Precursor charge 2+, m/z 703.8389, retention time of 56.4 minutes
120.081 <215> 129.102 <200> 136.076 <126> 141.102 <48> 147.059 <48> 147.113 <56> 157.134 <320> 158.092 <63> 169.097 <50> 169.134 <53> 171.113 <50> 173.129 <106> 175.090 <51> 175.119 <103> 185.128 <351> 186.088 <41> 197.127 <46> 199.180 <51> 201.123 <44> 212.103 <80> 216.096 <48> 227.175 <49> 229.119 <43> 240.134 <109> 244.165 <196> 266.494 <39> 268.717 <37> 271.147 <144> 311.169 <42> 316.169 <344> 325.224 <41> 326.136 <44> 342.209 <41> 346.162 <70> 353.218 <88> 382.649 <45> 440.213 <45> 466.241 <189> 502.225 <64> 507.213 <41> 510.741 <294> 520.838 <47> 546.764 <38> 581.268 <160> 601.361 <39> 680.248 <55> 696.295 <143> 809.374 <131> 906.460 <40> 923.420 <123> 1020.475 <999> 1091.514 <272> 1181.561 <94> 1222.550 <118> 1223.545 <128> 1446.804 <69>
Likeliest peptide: ALMAPNLDSFGRD
Match confidence: firm
Runners-up: n/a
Modified residues: none
Calculated monoisotopic mass: 1405.6660 Da
Precursor error: -2.0 ppm
Cleavages seen: 7 of 12
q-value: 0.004
Protein: PAX3- and PAX7-binding protein 1 (PAXBP1, Q9Y5B6)
Residues: 505-517
Peak annotations: 120.08 = imm F, 141.10 = internal AP-CO, 157.13 = a2, 169.10 = internal AP, 185.13 = b2, 201.12 = internal LD-CO, 212.10 = internal PN, 229.12 = internal LD, 316.17 = b3, 440.21 = internal PNLD, 502.23 = y9-NH3²⁺, 510.74 = y9²⁺, 581.27 = y5, 696.30 = y6, 809.37 = y7, 923.42 = y8, 1020.48 = y9, 1091.51 = y10, 1222.55 = y11, 1223.55 = y11 iso1

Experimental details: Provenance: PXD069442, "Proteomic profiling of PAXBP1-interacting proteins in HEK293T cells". The sample comes from Homo sapiens. Conditions of this sample: strain: HEK293T; material: cells; extract: in-gel tryptic digest of gel slices. Digest: trypsin. Acquisition: HCD on Orbitrap Fusion.